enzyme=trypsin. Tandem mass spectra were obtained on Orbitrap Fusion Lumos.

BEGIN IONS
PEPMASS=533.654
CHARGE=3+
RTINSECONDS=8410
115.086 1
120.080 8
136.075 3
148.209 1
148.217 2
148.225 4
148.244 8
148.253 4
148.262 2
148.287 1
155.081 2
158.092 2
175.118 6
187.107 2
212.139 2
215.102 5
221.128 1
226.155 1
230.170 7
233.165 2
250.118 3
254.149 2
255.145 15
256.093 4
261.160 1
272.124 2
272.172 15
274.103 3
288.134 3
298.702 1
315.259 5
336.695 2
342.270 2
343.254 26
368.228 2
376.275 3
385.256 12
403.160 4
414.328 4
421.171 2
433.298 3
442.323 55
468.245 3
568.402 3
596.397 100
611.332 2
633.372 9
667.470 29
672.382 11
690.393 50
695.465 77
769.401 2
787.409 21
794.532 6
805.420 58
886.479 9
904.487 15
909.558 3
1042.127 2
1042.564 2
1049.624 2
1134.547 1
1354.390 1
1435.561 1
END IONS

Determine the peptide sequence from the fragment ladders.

The uncharged mass of the precursor at m/z 533.654 (3+) is 1597.940 Da.

In the y series, reading runs from the C-terminus and begins at water plus a proton (19.018):
y1 175.118: +156.100 = R
y2 272.172: +97.054 = P
y3 385.256: +113.084 = L/I
y5 633.372: +248.116 = possibly F + T
y6 690.393: +57.021 = G
y7 805.420: +115.027 = D
y8 904.487: +99.067 = V
Whole peptide (MH+) minus the last y ion: 694.46 = a stretch of undetermined residues

Starting from a proton (1.007), the b series reads from the N-terminus:
b1 343.254: +342.247 = L/I with the terminal +229.16
b2 442.323: +99.069 = V
b4 596.397: +154.074 = possibly G + P
b5 695.465: +99.068 = V
b6 794.532: +99.067 = V
b7 909.558: +115.026 = D

These singly charged ions give only part of the sequence: [+229.1629]-LV[154.074]VVDG[248.116]LPR. Each L may be isoleucine.

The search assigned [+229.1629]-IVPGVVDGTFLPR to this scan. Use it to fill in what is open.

Gap 154.074 -> PG (154.074)
Gap 248.116 -> TF (248.116)
Calculated mass 1597.939 Da; observed 1597.940 Da.

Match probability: 99%
Peak assignments: y(1) = 175.12, y(2) = 272.17, y(3) = 385.26, y(5) = 633.37, y(6) = 690.39, y(7) = 805.42, y(8) = 904.49, b(1) = 343.25, b(2) = 442.32, b(4) = 596.40, b(5) = 695.47, b(6) = 794.53, b(7) = 909.56, y(1)-NH3 = 158.09, y(2)-NH3 = 255.15, y(3)-NH3 = 368.23, y(6)-H2O = 672.38, y(6)-H2O++ = 336.70, y(7)-H2O = 787.41, y(8)-H2O = 886.48, y(10)-H2O = 1042.56, b(9)-H2O = 1049.62, a(1) = 315.26, a(2) = 414.33, a(4) = 568.40, a(5) = 667.47, int PG = 155.08, int VD-CO = 187.11, int VD = 215.10, int FL-CO = 233.17, int VPG = 254.15, int DGT-H2O = 256.09, int FL = 261.16, int VDG = 272.12, int DGT = 274.10, int DGTF = 421.17, int PGVVD = 468.25, immonium F = 120.08, whole tag = 230.17